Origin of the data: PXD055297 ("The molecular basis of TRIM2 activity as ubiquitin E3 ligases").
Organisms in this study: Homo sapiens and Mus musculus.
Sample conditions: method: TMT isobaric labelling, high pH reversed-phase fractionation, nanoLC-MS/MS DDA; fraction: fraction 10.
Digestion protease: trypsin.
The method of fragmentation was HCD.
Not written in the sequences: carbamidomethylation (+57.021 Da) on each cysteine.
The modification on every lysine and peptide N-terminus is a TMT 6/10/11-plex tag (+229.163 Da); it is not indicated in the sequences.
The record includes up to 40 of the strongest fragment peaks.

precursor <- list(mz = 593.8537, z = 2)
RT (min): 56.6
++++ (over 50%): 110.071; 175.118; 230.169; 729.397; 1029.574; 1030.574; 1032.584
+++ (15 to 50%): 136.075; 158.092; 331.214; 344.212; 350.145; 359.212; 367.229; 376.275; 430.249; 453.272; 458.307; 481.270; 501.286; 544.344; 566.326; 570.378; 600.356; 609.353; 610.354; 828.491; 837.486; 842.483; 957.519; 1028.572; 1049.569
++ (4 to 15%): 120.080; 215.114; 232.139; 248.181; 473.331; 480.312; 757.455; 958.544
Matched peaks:
ion	m/z
y1	175.12
y2	232.14
y4	458.31
y7	757.46
y8	828.49
b1	359.21
b2	430.25
b3	501.29
b4	600.36
b5	729.40
b6	842.48
y1-NH3	158.09
y2-NH3	215.11
a1	331.21
intact tag	230.17
Putative peptide: EAAVELLGR
Match probability: 99%
Formula: C49[13C]4H92N13[15N]O16 | Monoisotopic mass: 1185.6920 Da | Matched intensity: 44% | Bond coverage: 8 of 8 | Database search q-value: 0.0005 | Neutral mass: 1185.693 Da